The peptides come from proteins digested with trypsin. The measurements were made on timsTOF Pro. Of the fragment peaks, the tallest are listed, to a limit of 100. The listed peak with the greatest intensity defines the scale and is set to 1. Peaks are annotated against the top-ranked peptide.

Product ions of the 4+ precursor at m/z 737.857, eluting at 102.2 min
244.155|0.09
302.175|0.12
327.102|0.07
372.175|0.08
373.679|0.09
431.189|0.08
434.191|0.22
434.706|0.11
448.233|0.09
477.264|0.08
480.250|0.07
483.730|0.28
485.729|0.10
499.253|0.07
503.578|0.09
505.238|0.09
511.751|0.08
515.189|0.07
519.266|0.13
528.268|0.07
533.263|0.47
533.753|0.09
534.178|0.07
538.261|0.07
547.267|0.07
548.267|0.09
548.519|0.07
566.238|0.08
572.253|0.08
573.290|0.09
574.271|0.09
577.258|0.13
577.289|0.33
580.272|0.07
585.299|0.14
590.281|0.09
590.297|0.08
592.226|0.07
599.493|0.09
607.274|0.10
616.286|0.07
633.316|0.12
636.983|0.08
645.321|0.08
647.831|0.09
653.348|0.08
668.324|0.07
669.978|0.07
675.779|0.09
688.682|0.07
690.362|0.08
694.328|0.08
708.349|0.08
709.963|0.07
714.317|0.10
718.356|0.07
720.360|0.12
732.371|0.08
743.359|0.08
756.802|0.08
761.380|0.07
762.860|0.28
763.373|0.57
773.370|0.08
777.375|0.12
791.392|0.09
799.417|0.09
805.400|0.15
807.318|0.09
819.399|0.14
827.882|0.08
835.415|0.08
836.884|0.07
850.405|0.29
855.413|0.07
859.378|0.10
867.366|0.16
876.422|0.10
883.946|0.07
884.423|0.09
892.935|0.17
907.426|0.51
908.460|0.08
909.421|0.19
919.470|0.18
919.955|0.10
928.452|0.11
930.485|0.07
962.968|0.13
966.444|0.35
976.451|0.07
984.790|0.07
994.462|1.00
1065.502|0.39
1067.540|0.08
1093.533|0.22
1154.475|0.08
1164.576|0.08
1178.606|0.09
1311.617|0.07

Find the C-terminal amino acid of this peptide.
The residue is arginine (R).

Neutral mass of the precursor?
Result 2947.399 Da; calc: (m/z − 1.00728) × 4.

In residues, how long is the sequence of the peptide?
The peptide has 28 residues.

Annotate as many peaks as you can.
373.679 -> y6-NH3++ | 434.191 -> b8++ | 483.730 -> b9++ | 533.263 -> b10++ | 538.261 -> y10-H2O++ | 547.267 -> y10++ | 566.238 -> b5 | 574.271 -> y11-NH3++ | 577.289 -> y5 | 633.316 -> b12++ | 732.371 -> y14-H2O++ | 762.860 -> b15++ | 763.373 -> y6 | 791.392 -> b23+++ | 819.399 -> b16++ | 850.405 -> y7 | 867.366 -> b8 | 892.935 -> b17++ | 907.426 -> y8 | 928.452 -> b18++ | 966.444 -> b9 | 976.451 -> y9-H2O | 994.462 -> y9 | 1065.502 -> b10 | 1093.533 -> y10 | 1164.576 -> y11 | 1178.606 -> b11 | 1311.617 -> y12

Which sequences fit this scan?
  GHSHFVSDVVISSDGLFAVSGSWDSSLR: 99%

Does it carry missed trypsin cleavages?
No, none.